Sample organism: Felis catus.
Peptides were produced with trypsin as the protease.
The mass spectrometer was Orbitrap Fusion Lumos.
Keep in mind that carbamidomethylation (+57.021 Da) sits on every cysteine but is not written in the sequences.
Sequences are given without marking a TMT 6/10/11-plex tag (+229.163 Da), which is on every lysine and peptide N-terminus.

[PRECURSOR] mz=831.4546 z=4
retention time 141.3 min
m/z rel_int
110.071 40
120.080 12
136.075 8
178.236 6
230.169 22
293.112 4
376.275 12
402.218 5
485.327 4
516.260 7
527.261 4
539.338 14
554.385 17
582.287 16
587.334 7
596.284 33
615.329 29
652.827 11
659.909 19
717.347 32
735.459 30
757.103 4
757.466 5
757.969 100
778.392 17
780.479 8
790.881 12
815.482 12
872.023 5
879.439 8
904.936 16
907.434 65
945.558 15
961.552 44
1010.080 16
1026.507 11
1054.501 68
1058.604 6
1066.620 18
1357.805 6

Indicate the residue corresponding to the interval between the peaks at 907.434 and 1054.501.
The match is phenylalanine (F): gap 147.067, residue mass 147.068.

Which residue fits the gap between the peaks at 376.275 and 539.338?
A gap of 163.063 fits tyrosine (Y), residue mass 163.063.

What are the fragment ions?
376.275 y1 | 539.338 y2 | 735.459 y4 | 961.552 y6 | 659.909 y7++ | 757.969 y9++ | 815.482 y10++ | 872.023 y11++ | 945.558 y12++ | 1010.080 y13++ | 1066.620 y14++ | 757.103 y15+++ | 402.218 b2 | 516.260 b3 | 615.329 b4 | 778.392 b5 | 907.434 b6 | 1054.501 b7 | 596.284 b8++ | 652.827 b9++ | 717.347 b10++ | 790.881 b11++ | 904.936 b13++ | 587.334 a4 | 879.439 a6 | 1026.507 a7 | 293.112 internal-YE | 527.261 internal-EFHL | 554.385 internal-PVK | 780.479 internal-PVKPE | 110.071 immonium H | 120.080 immonium F | 136.075 immonium Y | 230.169 cleaved tag

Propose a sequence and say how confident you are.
{"GDNVYEFHLEFLDPVKPEPVYK": "very strong, 99%"}

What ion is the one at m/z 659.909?
m/z 659.909 is identified as y7++, representing the last 7 residues (KPEPVYK), charge 2+.